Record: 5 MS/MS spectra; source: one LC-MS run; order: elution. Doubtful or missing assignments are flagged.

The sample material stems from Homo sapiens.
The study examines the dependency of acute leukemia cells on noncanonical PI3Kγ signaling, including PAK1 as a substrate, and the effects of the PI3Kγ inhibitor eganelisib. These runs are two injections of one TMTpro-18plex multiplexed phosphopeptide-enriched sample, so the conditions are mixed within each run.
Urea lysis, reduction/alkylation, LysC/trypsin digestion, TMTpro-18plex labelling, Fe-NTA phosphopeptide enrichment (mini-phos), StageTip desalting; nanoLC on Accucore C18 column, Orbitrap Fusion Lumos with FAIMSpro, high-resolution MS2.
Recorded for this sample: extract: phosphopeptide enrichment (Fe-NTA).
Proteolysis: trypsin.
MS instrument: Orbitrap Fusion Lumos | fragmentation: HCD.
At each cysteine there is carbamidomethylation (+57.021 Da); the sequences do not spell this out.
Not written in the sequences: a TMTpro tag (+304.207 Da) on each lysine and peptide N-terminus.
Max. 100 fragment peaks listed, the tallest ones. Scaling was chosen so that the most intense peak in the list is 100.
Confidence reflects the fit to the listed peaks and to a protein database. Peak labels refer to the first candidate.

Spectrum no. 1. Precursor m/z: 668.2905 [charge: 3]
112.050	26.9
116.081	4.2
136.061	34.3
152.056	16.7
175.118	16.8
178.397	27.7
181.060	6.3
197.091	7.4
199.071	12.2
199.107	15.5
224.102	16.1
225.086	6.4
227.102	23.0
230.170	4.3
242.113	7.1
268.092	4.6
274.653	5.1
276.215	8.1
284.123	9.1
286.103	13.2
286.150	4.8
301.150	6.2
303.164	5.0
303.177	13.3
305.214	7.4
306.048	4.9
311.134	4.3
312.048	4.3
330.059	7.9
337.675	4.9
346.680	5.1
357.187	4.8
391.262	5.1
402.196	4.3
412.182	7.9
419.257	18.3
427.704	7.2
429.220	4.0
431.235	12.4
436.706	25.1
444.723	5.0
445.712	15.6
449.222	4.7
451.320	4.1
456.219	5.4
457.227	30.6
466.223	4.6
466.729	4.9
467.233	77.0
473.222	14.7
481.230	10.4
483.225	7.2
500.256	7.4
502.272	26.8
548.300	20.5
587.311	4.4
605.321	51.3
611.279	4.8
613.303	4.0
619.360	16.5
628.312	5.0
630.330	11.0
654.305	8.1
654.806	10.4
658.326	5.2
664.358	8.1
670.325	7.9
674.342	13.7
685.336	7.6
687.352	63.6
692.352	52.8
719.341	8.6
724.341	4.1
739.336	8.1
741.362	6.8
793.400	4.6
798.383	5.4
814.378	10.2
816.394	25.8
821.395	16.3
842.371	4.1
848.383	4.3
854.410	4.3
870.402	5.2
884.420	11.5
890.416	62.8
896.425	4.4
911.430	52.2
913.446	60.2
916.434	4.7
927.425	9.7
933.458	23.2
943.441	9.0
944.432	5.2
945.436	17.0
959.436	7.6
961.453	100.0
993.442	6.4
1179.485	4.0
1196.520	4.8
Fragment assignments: -
Candidates: no confident match
Observed mass: 2001.850 Da

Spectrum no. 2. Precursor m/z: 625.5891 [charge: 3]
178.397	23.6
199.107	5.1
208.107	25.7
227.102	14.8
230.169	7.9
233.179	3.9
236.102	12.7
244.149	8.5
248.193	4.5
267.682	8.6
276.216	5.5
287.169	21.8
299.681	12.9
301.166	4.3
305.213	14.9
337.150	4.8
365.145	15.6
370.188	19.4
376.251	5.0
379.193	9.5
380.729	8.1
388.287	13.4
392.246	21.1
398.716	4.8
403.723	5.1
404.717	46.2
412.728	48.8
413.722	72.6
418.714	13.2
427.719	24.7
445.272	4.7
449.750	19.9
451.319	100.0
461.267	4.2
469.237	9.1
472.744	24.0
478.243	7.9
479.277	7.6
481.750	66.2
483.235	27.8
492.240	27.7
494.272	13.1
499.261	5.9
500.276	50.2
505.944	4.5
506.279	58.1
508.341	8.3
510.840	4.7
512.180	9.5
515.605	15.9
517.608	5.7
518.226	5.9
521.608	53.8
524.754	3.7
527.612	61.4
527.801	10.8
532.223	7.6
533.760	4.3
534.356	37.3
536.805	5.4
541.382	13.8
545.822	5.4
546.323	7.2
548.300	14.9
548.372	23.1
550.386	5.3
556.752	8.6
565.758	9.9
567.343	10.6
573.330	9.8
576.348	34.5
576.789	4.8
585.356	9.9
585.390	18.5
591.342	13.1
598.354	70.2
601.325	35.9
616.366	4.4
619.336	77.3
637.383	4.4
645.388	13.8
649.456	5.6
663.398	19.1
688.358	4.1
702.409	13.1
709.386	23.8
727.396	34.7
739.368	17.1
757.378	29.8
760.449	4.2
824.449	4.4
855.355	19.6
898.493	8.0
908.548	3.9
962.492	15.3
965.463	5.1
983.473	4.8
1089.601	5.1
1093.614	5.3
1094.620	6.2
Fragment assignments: 451.319 [y1 +K], 598.354 [y2 +M[+15.9949]], 299.681 [y2^2], 727.396 [y3 +E], 824.449 [y4 +P], 412.728 [y4^2], 392.246 [b1 +S], 479.277 [b2 +S], 534.356 [y2-CH4SO], 267.682 [y2-CH4SO^2], 663.398 [y3-CH4SO], 709.386 [y3-H2O], 760.449 [y4-CH4SO], 380.729 [y4-CH4SO^2], 403.723 [y4-H2O^2], 461.267 [b2-H2O], 548.300 [b3-H3PO4], 619.336 [b4-H3PO4], 305.213 [intact tag]
Candidates:
1. SSS[+79.9663]AS[+79.9663]S[+79.9663]PEM[+15.9949]K - 95%
Modified residues: phosphorylation on S3, phosphorylation on S5, phosphorylation on S6 and oxidation on M9 | Formula: C55[13C]14H120N13[15N]4O34P3S | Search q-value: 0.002 | Protein match: Serine/arginine repetitive matrix protein 2 (SRRM2, Q9UQ35) | Location: 1419-1428 | Observed mass: 1873.745 Da

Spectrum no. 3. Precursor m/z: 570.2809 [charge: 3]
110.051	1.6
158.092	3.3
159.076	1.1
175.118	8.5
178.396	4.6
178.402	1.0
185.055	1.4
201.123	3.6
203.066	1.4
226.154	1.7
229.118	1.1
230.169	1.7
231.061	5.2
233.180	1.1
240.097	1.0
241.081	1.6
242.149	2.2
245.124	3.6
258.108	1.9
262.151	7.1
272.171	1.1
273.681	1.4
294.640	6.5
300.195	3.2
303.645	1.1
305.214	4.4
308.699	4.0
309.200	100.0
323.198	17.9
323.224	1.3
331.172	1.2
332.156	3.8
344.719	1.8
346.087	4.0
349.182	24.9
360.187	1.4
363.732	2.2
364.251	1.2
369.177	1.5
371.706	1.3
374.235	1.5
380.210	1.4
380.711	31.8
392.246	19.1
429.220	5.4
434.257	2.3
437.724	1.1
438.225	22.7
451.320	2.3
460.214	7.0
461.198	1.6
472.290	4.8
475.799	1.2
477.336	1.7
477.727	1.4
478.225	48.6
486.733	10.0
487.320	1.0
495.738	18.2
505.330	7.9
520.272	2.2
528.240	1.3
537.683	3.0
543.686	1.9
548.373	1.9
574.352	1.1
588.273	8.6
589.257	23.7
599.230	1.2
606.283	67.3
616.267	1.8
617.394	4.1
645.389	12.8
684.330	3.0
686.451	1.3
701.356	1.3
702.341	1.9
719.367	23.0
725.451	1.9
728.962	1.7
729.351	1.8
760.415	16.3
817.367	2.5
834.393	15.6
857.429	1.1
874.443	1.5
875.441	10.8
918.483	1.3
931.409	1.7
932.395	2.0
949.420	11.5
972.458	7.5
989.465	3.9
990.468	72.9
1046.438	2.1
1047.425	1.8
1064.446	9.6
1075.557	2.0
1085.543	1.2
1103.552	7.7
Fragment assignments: 175.118 [y1 +R], 262.151 [y2 +S], 349.182 [y3 +S], 478.225 [y4 +E], 606.283 [y5 +Q], 303.645 [y5^2], 719.367 [y6 +L], 360.187 [y6^2], 834.393 [y7 +D], 949.420 [y8 +D], 1064.446 [y9 +D], 392.246 [b1 +S], 505.330 [b2 +I], 574.352 [b3 +S[-18.0106]], 645.389 [b4 +A], 760.415 [b5 +D], 875.441 [b6 +D], 990.468 [b7 +D], 1103.552 [b8 +L], 158.092 [y1-NH3], 245.124 [y2-NH3], 331.172 [y3-H2O], 332.156 [y3-NH3], 460.214 [y4-H2O], 461.198 [y4-NH3], 588.273 [y5-H2O], 589.257 [y5-NH3], 294.640 [y5-H2O^2], 701.356 [y6-H2O], 702.341 [y6-NH3], 817.367 [y7-NH3], 931.409 [y8-H2O], 932.395 [y8-NH3], 1046.438 [y9-H2O], 1047.425 [y9-NH3], 487.320 [b2-H2O], 857.429 [b6-H2O], 972.458 [b7-H2O], 1085.543 [b8-H2O], 364.251 [a1], 477.336 [a2], 617.394 [a4], 1075.557 [a8], 201.123 [DL-CO internal], 203.066 [DD-CO internal], 229.118 [DL internal], 231.061 [DD internal], 240.097 [QE-H2O internal], 242.149 [LQ internal], 258.108 [QE internal], 346.087 [DDD internal], 369.177 [IS[-18.0106]AD internal], 305.214 [intact tag]
Candidates:
1. SIS[-18.0106]ADDDLQESSR - 90%
Modified residues: dehydration on S3 | Formula: C63[13C]7H114N18[15N]2O29 | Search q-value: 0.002 | Protein match: Negative elongation factor E (NELFE, P18615) | Location: 113-125 | Observed mass: 1707.821 Da

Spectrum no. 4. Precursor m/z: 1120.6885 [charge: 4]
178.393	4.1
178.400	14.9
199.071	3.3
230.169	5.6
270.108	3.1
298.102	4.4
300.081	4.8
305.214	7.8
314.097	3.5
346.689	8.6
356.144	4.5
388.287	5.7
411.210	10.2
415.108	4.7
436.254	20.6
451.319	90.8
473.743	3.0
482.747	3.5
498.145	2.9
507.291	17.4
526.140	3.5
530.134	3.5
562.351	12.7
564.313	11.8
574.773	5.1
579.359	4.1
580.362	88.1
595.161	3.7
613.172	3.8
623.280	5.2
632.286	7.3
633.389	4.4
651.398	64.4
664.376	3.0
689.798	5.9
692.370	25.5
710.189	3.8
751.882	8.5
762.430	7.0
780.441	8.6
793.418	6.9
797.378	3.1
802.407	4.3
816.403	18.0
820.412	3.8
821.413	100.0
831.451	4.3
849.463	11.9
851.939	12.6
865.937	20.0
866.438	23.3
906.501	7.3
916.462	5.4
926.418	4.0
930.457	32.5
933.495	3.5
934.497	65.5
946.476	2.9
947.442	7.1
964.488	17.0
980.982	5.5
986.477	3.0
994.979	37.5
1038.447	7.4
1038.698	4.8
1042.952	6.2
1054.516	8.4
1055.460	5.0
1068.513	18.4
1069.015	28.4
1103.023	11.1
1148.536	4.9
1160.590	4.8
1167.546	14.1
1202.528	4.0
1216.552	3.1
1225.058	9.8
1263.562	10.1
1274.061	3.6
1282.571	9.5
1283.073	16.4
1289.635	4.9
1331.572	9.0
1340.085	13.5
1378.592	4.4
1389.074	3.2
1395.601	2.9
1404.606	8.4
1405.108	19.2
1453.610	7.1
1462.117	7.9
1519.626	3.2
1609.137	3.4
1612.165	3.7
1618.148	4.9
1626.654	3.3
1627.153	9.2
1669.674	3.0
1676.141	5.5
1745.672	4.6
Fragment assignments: 451.319 [y1 +K], 580.362 [y2 +E], 651.398 [y3 +A], 780.441 [y4 +E], 947.442 [y5 +S[+79.9663]], 436.254 [b1 +M], 507.291 [b2 +A], 564.313 [b3 +G], 692.370 [b4 +Q], 821.413 [b5 +E], 934.497 [b6 +I], 1160.590 [b8 +PE], 1289.635 [b9 +E], 751.882 [b11^2 +GR], 816.403 [b12^2 +E], 865.937 [b13^2 +V], 930.457 [b14^2 +E], 994.979 [b15^2 +E], 1068.513 [b16^2 +F], 1331.572 [b20^2], 1389.074 [b21^2 +D], 562.351 [y2-H2O], 633.389 [y3-H2O], 762.430 [y4-H2O], 849.463 [y5-H3PO4], 964.488 [y6-H3PO4], 482.747 [y6-H3PO4^2], 1103.023 [b17-H3PO4^2], 1167.546 [b18-H3PO4^2], 1225.058 [b19-H3PO4^2], 1282.571 [b20-H3PO4^2], 1340.085 [b21-H3PO4^2], 1404.606 [b22-H3PO4^2], 1462.117 [b23-H3PO4^2], 1519.626 [b24-H3PO4^2], 664.376 [a4], 793.418 [a5], 906.501 [a6], 356.144 [PEE internal], 305.214 [intact tag], 866.438 [b13^2 iso1], 1069.015 [b16^2 iso1], 1283.073 [b20-H3PO4^2 iso1], 1405.108 [b22-H3PO4^2 iso1]
Candidates:
1. MAGQEIPEEGREVEEFS[+79.9663]EDDDEDDS[+79.9663]DDS[+79.9663]EAEK - 98%
Modified residues: phosphorylation on S17, phosphorylation on S25 and phosphorylation on S28 | Formula: C160[13C]14H268N39[15N]4O86P3S | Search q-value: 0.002 | Protein match: WW domain-binding protein 11 (WBP11, Q9Y2W2) | Location: 337-368 | Observed mass: 4478.725 Da

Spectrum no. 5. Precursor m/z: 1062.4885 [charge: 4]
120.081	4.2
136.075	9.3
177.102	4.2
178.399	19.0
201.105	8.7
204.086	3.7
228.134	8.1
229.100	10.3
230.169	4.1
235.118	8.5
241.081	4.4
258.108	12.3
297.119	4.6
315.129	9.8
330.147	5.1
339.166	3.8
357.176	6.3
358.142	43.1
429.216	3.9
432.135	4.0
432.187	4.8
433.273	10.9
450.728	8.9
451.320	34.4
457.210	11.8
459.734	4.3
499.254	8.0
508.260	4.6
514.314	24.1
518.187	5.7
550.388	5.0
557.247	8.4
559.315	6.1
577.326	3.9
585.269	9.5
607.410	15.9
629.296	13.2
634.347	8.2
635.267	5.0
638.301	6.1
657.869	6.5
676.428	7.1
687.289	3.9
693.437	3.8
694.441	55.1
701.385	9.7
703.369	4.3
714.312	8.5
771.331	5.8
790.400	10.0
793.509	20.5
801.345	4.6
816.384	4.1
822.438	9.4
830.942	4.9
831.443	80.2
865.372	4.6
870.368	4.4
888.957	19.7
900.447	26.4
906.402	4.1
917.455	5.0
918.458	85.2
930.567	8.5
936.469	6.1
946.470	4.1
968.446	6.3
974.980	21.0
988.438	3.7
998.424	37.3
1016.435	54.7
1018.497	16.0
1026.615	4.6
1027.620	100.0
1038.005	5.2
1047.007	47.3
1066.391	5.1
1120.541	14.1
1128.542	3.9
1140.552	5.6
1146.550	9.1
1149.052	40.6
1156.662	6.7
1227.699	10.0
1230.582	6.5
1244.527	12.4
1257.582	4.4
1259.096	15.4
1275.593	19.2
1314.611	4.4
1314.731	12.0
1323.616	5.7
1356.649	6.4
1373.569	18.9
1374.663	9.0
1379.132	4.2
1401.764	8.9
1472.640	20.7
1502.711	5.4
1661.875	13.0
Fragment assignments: 451.320 [y1 +K], 550.388 [y2 +V], 607.410 [y3 +G], 694.441 [y4 +S], 793.509 [y5 +V], 930.567 [y6 +H], 1027.620 [y7 +P], 514.314 [y7^2], 1156.662 [y8 +E], 1227.699 [y9 +A], 1314.731 [y10 +S], 657.869 [y10^2], 1401.764 [y11 +S], 701.385 [y11^2], 1661.875 [y13 +PY], 831.443 [y13^2], 888.957 [y14^2 +D], 946.470 [y15^2 +D], 974.980 [y16^2 +G], 1018.497 [y17^2 +S], 1047.007 [y18^2 +G], 1120.541 [y19^2 +F], 1149.052 [y20^2 +G], 1230.582 [y21^2 +Y], 1259.096 [y22^2 +G], 1323.616 [y23^2 +E], 433.273 [b1 +Q], 577.326 [b3 +GS], 634.347 [b4 +G], 801.345 [b5 +S[+79.9663]], 1016.435 [b7 +SQ], 1244.527 [b9 +PM], 1373.569 [b10 +E], 1472.640 [b11 +V], 676.428 [y4-H2O], 822.438 [y13-H2O^2], 1038.005 [y18-H2O^2], 1314.611 [y23-H2O^2], 1379.132 [y24-NH3^2], 559.315 [b3-H2O], 703.369 [b5-H3PO4], 790.400 [b6-H3PO4], 870.368 [b6-H2O], 918.458 [b7-H3PO4], 998.424 [b7-H2O], 1146.550 [b9-H3PO4], 1275.593 [b10-H3PO4], 1374.663 [b11-H3PO4], 1502.711 [b12-H3PO4], 988.438 [a7], 201.105 [PM-CO internal], 228.134 [VQ internal], 229.100 [PM internal], 235.118 [PH internal], 258.108 [QE internal], 297.119 [QEG-H2O internal], 315.129 [QEG internal], 339.166 [EVQ-H2O internal], 357.176 [EVQ internal], 358.142 [PME internal], 457.210 [PMEV internal], 585.269 [PMEVQ internal], 635.267 [PYSSAE internal], 714.312 [PMEVQE internal], 120.081 [F immonium], 136.075 [Y immonium]
Candidates:
1. QGSGS[+79.9663]SQPMEVQEGYGFGSGDDPYSSAEPHVSGVK as its M+1 isotope - 80%
2. QGS[+79.9663]GSSQPMEVQEGYGFGSGDDPYSSAEPHVSGVK as its M+1 isotope - 15%
Positional isomers that this scan does not fully resolve.
Protein match: Transcription intermediary factor 1-beta (TRIM28, Q13263) | Location: 435-469 | Observed mass: 4245.925 Da (M+1 peak)